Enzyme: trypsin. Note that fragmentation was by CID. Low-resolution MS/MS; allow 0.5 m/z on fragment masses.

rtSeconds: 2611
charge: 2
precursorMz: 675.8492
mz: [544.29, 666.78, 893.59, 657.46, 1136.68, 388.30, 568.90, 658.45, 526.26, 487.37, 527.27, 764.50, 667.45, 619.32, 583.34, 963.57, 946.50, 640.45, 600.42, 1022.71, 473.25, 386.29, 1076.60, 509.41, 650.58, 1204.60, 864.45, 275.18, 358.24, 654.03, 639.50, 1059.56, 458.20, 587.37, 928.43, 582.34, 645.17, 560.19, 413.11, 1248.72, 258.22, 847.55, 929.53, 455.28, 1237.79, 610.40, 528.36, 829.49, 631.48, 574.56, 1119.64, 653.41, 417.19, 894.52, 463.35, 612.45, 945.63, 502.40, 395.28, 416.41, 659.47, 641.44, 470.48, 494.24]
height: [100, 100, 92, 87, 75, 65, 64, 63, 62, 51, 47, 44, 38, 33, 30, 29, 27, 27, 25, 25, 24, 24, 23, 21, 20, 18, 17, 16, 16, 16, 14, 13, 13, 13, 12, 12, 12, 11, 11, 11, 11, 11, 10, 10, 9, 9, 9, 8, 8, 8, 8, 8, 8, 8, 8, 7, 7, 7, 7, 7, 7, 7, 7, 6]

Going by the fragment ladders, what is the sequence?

Neutral mass 1349.684 Da (precursor m/z 675.8492, 2+).

In the y series, reading runs from the C-terminus and begins at water plus a proton (19.018):
y2 275.18: +256.16 = possibly K/Q + K/Q
y3 388.30: +113.12 = L/I
y4 487.37: +99.07 = V
y5 650.58: +163.21 = Y
y6 764.50: +113.92 = N
y7 893.59: +129.09 = E
y8 1022.71: +129.12 = E
y9 1136.68: +113.97 = N
y10 1237.79: +101.11 = T
From: last y ion; to: whole peptide (MH+); difference: 112.90 = L/I

b series read N-terminus first; origin at a proton (1.007):
b? 458.20: +457.19 = an unresolved gap
b? 587.37: +129.17 = E
b? 864.45: +277.08 = a gap that fits N + Y (order open)
b? 963.57: +99.12 = V
b? 1076.60: +113.03 = L/I
b? 1204.60: +128.00 = K/Q
What is left from the last b ion to MH+ less water: 128.08 = K/Q

The spectrum is assigned to ITNEENYVIQK, calculated mass 1349.683 Da. These steps cannot tell L from I or K from Q.

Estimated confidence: near certain
Peak annotations: y2-NH3 = 258.22, y2 = 275.18, y3 = 388.30, b4 = 458.20, y4-NH3 = 470.48, y4 = 487.37, y9^2 = 568.90, b5 = 587.37, y10^2 = 619.32, y5 = 650.58, p-H2O^2 = 666.78, y6 = 764.50, b7 = 864.45, y7 = 893.59, y7 M+1 = 894.52, b8-H2O = 945.63, b8-NH3 = 946.50, b8 = 963.57, y8 = 1022.71, b9-NH3 = 1059.56, b9 = 1076.60, y9-NH3 = 1119.64, y9 = 1136.68, b10 = 1204.60, y10 = 1237.79